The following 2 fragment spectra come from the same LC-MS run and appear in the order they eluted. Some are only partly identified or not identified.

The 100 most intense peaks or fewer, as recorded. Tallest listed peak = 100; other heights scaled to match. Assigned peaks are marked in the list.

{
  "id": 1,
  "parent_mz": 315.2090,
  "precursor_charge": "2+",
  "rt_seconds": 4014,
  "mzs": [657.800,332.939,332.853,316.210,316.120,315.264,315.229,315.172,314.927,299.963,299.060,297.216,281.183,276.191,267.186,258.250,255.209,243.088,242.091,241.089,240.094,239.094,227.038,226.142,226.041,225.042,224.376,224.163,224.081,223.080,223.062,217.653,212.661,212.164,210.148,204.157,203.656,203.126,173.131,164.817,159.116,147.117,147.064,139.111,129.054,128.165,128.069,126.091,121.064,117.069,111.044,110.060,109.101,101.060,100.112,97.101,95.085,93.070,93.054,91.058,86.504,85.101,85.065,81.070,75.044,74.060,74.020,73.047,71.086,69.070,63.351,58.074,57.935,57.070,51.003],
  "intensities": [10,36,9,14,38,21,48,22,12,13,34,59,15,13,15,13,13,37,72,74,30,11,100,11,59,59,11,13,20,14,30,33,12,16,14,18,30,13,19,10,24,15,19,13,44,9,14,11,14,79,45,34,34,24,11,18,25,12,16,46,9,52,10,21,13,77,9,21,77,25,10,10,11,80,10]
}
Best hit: no peptide assigned

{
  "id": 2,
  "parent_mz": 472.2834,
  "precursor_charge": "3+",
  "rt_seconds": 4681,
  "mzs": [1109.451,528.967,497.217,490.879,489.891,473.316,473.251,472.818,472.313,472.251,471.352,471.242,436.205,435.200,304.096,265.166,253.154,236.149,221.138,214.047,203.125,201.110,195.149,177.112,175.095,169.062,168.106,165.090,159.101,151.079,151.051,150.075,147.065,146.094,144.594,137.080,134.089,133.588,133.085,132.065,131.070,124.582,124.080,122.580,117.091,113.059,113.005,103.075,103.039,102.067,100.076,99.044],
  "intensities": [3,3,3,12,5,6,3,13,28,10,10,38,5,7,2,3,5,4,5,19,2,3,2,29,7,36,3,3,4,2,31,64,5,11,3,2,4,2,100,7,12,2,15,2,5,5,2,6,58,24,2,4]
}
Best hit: unidentified

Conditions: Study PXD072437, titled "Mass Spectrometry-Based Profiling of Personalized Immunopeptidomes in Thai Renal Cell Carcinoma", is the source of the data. This sample is of Homo sapiens origin. Sample details: material: kidney tumour tissue; clinical group: renal cell carcinoma; extract: HLA class I immunopeptides (W6/32 immunoprecipitation); fraction: 5. Protease digestion: not performed. MS/MS acquired on Q Exactive HF.